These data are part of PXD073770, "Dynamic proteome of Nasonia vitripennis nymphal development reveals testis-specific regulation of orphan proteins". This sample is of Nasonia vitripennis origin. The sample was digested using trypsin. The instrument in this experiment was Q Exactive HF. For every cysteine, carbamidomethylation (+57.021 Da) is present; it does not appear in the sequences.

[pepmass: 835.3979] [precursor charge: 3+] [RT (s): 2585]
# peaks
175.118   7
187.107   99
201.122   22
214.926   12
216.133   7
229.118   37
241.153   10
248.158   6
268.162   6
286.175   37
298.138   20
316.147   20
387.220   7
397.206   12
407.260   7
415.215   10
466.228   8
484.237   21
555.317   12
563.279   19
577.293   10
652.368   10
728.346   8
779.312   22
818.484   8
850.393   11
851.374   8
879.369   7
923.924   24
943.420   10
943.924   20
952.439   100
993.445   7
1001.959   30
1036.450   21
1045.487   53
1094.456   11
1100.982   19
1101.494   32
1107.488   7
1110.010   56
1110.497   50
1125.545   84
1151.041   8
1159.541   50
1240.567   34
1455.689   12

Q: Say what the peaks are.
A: 248.158 y2+ | 555.317 y5+ | 1125.545 y10+ | 563.279 y10++ | 1240.567 y11+ | 1455.689 y13+ | 728.346 y13++ | 850.393 y15++ | 923.924 y16++ | 952.439 y17++ | 1001.959 y18++ | 1045.487 y19++ | 1110.010 y20++ | 1159.541 y21++ | 187.107 b2+ | 286.175 b3+ | 415.215 b4+ | 943.420 y17-H2O++ | 943.924 y17-NH3++ | 993.445 y18-NH3++ | 1100.982 y20-H2O++ | 1101.494 y20-NH3++ | 1151.041 y21-NH3++ | 268.162 b3-H2O+ | 397.206 b4-H2O+ | 484.237 b5-H2O+ | 387.220 a4+ | 201.122 internal-VE-CO | 216.133 internal-SK | 229.118 internal-VE | 298.138 internal-VES-H2O | 316.147 internal-VES

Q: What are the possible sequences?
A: SVVESVGFDESKDPTNEEGHLTK
ID confidence: very high, 99%

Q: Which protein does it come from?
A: Aminopeptidase N (A0A7M7QJD4), residues 1614 to 1636.

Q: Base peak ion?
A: m/z 952.439 is identified as y17++, representing the last 17 residues (GFDESKDPTNEEGHLTK), charge 2+.

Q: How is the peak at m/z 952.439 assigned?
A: At m/z 952.439: y17++, corresponding to the last 17 residues (GFDESKDPTNEEGHLTK), charge 2+.

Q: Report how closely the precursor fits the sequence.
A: The error is +0.2 ppm, given a calculated m/z of 835.3978.